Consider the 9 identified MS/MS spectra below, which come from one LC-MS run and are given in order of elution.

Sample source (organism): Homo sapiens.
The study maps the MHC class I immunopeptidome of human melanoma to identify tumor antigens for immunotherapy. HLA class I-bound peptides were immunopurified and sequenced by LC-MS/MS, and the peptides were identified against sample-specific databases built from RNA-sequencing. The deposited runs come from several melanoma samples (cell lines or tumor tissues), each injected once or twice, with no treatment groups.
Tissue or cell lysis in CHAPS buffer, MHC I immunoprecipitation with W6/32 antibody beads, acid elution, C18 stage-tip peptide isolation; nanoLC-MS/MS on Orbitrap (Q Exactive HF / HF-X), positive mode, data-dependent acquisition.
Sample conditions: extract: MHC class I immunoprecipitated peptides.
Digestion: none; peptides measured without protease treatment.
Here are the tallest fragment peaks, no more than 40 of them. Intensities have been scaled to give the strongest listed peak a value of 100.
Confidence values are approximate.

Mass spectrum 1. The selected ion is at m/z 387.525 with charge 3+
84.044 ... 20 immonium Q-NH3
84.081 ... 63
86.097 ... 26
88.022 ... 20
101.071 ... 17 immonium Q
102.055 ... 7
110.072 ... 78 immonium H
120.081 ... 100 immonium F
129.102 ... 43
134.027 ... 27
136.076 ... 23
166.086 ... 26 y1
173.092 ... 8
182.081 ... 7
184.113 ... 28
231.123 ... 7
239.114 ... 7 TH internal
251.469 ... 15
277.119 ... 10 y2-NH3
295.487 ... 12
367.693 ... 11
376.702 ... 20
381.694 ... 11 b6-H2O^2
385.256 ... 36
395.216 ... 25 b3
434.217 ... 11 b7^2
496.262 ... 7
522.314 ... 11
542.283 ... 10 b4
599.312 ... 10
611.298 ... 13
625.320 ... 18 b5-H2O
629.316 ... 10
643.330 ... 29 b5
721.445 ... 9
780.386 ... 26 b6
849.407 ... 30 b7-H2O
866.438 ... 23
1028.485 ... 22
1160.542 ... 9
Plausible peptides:
- RTHFTHSQF [99%]

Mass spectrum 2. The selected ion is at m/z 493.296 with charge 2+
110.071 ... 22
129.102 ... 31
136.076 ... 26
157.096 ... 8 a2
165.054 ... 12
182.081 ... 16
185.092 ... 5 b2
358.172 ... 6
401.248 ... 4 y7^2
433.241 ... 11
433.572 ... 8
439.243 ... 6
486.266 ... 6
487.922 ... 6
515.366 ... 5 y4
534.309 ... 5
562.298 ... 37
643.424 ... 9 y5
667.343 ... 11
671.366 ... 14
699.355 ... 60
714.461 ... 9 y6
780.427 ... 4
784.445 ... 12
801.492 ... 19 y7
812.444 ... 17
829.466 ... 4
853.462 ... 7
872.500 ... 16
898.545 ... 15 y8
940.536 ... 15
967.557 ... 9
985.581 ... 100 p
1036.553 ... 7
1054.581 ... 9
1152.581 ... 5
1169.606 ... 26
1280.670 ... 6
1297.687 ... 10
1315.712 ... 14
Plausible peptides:
- SPSAQVKRL [90%]
Probably mixed in: RLYEHIKNDKY [z=3] - 182.081 y1, 562.298 b4, 667.343 y5, 699.355 b5, 780.427 y6, 812.444 b6, 940.536 b7, 1054.581 b8, 1169.606 b9

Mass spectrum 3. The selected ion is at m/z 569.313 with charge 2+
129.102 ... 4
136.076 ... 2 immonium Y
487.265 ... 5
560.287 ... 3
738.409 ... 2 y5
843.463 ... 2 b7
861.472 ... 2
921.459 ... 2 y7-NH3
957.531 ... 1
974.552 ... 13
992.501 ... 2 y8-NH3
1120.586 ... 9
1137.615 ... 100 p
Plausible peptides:
- KAAEMRRIY [90%]

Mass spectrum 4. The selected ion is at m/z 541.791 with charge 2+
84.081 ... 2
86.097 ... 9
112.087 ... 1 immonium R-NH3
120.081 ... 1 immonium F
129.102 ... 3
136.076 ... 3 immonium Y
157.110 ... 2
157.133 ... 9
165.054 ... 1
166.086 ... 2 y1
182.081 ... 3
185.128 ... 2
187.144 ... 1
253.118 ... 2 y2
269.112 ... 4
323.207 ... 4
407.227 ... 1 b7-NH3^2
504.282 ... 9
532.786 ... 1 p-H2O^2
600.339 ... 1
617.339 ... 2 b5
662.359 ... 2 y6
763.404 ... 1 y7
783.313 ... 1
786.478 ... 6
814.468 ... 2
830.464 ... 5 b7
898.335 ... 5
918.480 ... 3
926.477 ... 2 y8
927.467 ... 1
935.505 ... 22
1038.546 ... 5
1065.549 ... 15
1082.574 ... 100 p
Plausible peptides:
- RYTPVGRSF [90%]

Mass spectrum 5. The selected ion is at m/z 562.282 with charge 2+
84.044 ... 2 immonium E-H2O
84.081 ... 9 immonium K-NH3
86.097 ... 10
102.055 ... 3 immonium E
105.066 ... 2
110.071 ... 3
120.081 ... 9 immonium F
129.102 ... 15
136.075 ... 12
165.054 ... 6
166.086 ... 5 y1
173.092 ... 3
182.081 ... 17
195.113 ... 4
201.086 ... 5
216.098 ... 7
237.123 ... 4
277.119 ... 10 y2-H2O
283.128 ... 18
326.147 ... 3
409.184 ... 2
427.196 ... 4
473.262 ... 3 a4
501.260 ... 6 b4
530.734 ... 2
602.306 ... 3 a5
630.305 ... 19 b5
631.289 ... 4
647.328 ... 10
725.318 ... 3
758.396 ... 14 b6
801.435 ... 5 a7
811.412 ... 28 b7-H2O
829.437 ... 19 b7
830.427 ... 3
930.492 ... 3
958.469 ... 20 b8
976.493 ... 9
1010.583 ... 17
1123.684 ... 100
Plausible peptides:
- RMNVEKAEF [99%]

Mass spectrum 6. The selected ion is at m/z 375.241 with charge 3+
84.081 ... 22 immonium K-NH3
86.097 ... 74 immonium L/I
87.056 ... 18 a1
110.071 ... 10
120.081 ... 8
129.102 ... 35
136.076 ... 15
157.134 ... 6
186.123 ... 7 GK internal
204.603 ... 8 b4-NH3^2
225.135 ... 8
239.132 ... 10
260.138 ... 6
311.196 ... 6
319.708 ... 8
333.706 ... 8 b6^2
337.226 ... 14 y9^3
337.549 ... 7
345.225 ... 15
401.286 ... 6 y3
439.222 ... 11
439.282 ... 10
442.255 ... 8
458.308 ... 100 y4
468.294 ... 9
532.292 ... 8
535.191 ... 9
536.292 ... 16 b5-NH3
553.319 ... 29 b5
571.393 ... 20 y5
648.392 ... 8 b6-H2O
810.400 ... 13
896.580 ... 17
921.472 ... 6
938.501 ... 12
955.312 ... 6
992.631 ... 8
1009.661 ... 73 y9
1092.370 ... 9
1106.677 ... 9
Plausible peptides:
- NPRGKIGLRL [99%]

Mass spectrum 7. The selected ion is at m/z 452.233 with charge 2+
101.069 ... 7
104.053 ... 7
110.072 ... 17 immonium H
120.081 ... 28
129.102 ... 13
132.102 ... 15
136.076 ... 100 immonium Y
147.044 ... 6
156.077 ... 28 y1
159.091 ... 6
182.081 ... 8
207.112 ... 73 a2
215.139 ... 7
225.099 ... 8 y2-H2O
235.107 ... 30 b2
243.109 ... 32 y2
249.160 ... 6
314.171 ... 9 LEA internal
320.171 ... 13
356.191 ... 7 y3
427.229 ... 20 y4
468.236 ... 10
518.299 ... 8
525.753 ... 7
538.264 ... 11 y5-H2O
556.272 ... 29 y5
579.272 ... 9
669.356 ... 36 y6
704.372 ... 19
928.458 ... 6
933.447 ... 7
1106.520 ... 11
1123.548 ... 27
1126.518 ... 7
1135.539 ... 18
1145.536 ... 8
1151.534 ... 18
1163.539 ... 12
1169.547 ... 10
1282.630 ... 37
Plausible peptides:
- AYLEALSH [99%]

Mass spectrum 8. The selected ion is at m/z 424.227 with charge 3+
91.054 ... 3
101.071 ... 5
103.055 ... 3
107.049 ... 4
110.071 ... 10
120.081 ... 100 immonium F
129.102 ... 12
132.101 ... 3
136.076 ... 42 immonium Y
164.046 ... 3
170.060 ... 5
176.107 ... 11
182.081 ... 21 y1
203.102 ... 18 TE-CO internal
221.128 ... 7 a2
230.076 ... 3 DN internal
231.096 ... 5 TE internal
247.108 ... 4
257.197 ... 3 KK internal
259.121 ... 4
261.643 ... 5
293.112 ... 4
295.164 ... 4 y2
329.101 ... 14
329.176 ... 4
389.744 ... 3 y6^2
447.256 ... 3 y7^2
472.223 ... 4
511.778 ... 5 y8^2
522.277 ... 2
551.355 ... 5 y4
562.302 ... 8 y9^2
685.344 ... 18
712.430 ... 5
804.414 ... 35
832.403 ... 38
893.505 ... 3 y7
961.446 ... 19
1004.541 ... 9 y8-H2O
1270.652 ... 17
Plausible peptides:
- FTEDNLKKLY [99%]

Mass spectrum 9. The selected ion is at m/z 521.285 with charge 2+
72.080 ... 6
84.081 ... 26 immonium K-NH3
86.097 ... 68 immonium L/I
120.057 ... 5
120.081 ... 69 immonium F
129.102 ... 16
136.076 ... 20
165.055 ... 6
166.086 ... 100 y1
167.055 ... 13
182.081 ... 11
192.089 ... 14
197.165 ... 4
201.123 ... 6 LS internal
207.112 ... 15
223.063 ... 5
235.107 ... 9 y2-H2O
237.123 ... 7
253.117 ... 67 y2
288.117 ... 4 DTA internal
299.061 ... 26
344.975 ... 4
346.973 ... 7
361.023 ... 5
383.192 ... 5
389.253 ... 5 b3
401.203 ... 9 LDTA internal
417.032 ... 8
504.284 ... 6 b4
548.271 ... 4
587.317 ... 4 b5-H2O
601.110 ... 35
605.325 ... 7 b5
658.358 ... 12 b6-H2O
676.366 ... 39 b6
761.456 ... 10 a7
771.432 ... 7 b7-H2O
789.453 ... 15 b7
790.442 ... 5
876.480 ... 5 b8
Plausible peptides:
- KFLDTALSF [99%]